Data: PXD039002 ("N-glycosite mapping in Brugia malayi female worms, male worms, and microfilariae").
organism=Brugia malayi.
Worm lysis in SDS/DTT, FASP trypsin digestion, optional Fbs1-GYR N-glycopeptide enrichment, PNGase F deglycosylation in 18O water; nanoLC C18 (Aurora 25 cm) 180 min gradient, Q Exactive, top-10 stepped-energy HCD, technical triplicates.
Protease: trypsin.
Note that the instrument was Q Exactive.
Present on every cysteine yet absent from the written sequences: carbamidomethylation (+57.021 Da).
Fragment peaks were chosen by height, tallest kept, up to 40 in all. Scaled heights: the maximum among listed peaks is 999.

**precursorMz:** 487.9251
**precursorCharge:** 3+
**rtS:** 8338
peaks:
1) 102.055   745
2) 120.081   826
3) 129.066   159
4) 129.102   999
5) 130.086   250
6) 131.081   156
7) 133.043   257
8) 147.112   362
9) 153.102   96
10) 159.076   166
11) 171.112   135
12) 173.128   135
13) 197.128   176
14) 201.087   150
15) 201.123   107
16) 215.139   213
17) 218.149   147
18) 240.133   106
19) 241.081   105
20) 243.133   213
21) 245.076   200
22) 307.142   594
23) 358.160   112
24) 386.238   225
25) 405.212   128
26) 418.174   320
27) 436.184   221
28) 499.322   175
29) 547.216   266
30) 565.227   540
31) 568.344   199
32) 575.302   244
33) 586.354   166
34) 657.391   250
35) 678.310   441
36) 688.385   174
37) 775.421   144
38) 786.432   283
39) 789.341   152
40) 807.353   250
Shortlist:
- FKEPNASIDELAK (99%)
Chemical formula: C65H104N16O22
Share of listed intensity explained: 40%
Protein match: Glycogen [starch] synthase (Bm7873, A0A4E9ETN5)
Protein positions: 596-608
Taxon: Brugia malayi
Stretches of unproven order: F1-E3, P4-A6, D9-L11
Annotated peaks:
* 102.055 = imm(E)
* 120.081 = imm(F)
* 129.102 = y1-H2O
* 130.086 = y1-NH3
* 147.112 = y1
* 201.123 = y2-NH3
* 218.149 = y2
* 358.160 = IDE internal
* 405.212 = b3
* 575.302 = y5
* 688.385 = y6
* 775.421 = y7
Likely co-fragmented peptide: KVSALSAELEECK, charge 3, m/z 488.58; its peaks: y2 307.142, b4 386.238, y3 436.184, b5 499.322, y4 565.227, b6 586.354, b7 657.391, y5 678.310, b8 786.432, y6 807.353